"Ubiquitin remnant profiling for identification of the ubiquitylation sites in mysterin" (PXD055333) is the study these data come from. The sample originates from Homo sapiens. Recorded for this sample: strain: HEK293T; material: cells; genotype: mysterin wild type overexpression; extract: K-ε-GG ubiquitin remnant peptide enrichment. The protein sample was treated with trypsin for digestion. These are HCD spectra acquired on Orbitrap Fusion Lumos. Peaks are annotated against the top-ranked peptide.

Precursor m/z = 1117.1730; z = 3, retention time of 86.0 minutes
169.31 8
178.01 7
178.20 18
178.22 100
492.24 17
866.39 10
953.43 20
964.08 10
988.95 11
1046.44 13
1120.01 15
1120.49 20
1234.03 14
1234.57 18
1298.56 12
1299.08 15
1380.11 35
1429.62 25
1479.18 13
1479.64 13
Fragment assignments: 866.39 -> y7 | 953.43 -> y8 +S | 988.95 -> y16++ | 1046.44 -> y17++ +D | 1120.01 -> y18++ +F | 1234.03 -> y20++ +DI | 1298.56 -> y21++ +E | 1380.11 -> y22++ +Y | 1429.62 -> y23++ +V | 1479.18 -> y24++ +V | 492.24 -> b5
Candidates: {"GTAYVVYEDIFDAK[GG]NAC[Carbamidomethyl]DHLSGFNVC[Carbamidomethyl]NR": "90%"}
Modified residues: a diglycine remnant of ubiquitin on K14, carbamidomethylation on C17 and carbamidomethylation on C26 | Intensity explained: 47% | Bonds covered: 10 of 27 | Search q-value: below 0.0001 | Source protein: Splicing factor 3B subunit 6 (SF3B6, Q9Y3B4) | Precursor neutral mass: 3348.497 Da | Residues whose order the peaks leave open: G1-Y4, D9-I10, A13-L20, G22-R28